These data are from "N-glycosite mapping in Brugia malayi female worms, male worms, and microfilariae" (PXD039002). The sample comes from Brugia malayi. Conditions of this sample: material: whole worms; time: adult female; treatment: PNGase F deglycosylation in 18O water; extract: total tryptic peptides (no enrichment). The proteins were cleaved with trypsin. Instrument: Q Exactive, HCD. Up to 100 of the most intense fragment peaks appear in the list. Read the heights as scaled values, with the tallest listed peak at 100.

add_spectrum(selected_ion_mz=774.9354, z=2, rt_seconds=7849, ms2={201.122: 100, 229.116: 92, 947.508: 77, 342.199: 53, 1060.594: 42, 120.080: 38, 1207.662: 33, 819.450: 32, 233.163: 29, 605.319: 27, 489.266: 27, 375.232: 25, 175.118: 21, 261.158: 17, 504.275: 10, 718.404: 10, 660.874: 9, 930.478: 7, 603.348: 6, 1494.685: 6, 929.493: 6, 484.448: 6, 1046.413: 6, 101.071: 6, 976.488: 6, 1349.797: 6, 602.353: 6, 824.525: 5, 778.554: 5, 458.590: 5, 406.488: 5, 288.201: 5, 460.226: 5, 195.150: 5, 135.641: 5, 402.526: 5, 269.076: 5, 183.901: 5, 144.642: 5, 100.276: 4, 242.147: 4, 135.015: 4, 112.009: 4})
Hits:
  DLLFLQTLTESIR: 99%
Theoretical neutral mass: 1547.8559 Da; Precursor mass error: +0.2 ppm; Share of listed intensity explained: 87%; Bond coverage: 11 of 12; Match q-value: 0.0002; Protein match: Aminopeptidase ZK353.6 in chromosome III, putative (bma-lap-1, A0A0J9XW25); Position in protein: 188-200; Precursor neutral mass: 1547.856 Da; Stretches of unproven order: D1-L2
Peak assignments:
175.118 y1+
288.201 y2+
375.232 y3+
504.275 y4+
605.319 y5+
718.404 y6+
819.450 y7+
947.508 y8+
1060.594 y9+
1207.662 y10+
660.874 y11++
229.116 b2+
342.199 b3+
489.266 b4+
602.353 b5+
929.493 y8-H2O+
930.478 y8-NH3+
201.122 a2+
233.163 internal-LF-CO
242.147 internal-LQ
261.158 internal-LF
101.071 Q immonium
120.080 F immonium